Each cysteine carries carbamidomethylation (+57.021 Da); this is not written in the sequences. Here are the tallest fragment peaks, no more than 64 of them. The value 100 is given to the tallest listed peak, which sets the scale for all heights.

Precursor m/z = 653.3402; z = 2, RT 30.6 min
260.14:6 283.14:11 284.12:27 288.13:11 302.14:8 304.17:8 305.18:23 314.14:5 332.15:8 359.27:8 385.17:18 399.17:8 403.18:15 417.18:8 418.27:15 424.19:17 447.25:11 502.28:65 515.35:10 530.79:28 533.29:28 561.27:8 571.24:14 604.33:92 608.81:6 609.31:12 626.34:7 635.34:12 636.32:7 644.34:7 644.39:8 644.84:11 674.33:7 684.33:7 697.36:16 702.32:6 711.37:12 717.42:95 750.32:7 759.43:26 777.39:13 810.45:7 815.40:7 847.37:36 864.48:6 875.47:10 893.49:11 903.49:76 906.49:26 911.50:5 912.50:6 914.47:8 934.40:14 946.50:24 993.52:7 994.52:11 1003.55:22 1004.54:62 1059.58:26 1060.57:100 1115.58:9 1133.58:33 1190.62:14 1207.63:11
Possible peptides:
- ATETWLADLTGK (0.99)
PTMs: none | Explained intensity: 46% | Bond coverage: 8 of 11 | Order not fixed by the main ion series: A1-T2, T10-K12
Peak identities:
260.14 6 internal-TW-CO
283.14 11 ?
284.12 27 b3-H2O
288.13 11 internal-TW
302.14 8 ?
304.17 8 ?
305.18 23 y3
314.14 5 ?
332.15 8 internal-TET
359.27 8 ?
385.17 18 b4-H2O
399.17 8 internal-ETW-H2O
403.18 15 b4
417.18 8 internal-ETW
418.27 15 y4
424.19 17 ?
447.25 11 ?
502.28 65 ?
515.35 10 ?
530.79 28 ?
533.29 28 y5
561.27 8 ?
571.24 14 ?
604.33 92 y6
608.81 6 y11-H2O²⁺
609.31 12 ?
626.34 7 ?
635.34 12 ?
636.32 7 ?
644.34 7 p-H2O²⁺
644.39 8 ?
644.84 11 p-H2O²⁺ M+1
674.33 7 ?
684.33 7 b6-H2O
697.36 16 ?
702.32 6 ?
711.37 12 ?
717.42 95 y7
750.32 7 ?
759.43 26 ?
777.39 13 ?
810.45 7 ?
815.40 7 ?
847.37 36 ?
864.48 6 ?
875.47 10 ?
893.49 11 ?
903.49 76 y8
906.49 26 ?
911.50 5 ?
912.50 6 ?
914.47 8 ?
934.40 14 ?
946.50 24 ?
993.52 7 ?
994.52 11 ?
1003.55 22 ?
1004.54 62 y9
1059.58 26 ?
1060.57 100 ?
1115.58 9 y10-H2O
1133.58 33 y10
1190.62 14 ?
1207.63 11 ?

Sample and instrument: The biological source of the sample is Myxococcus xanthus DK 1622. Recorded for this sample: strain: DK1622 background; material: cells. Proteolysis: trypsin. The instrument in this experiment was Orbitrap Exploris 480; ions were fragmented by HCD.